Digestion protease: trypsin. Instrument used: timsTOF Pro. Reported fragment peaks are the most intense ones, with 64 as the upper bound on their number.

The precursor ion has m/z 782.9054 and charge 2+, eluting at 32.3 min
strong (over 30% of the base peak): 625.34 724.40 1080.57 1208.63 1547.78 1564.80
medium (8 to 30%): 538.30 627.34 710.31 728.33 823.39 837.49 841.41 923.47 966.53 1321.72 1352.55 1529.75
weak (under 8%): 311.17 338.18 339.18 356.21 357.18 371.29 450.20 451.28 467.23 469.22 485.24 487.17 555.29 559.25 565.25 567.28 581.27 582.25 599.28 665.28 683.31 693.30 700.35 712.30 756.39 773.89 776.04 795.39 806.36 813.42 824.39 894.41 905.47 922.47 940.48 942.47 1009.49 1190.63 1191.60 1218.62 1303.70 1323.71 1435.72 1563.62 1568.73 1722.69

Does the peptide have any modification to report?
No, none to report.

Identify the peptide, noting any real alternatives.
- ENIQNELVSSLYR, 0.99

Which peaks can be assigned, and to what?
y2	338.18
b3	357.18
b4-H2O	467.23
b4	485.24
y4	538.30
b5-H2O	581.27
b5-NH3	582.25
b5	599.28
y5	625.34
b6-H2O	710.31
y6	724.40
b6	728.33
p-H2O++	773.89
a7	813.42
b7-H2O	823.39
b7-NH3	824.39
y7	837.49
b7	841.41
b8-H2O	922.47
b8-NH3	923.47
b8	940.48
y8	966.53
b9-H2O	1009.49
y9	1080.57
y10-H2O	1190.63
y10-NH3	1191.60
y10	1208.63
y11-H2O	1303.70
y11	1321.72
p	1564.80

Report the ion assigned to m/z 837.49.
That's y7 at m/z 837.49, in other words the last 7 residues (LVSSLYR), charge 1+.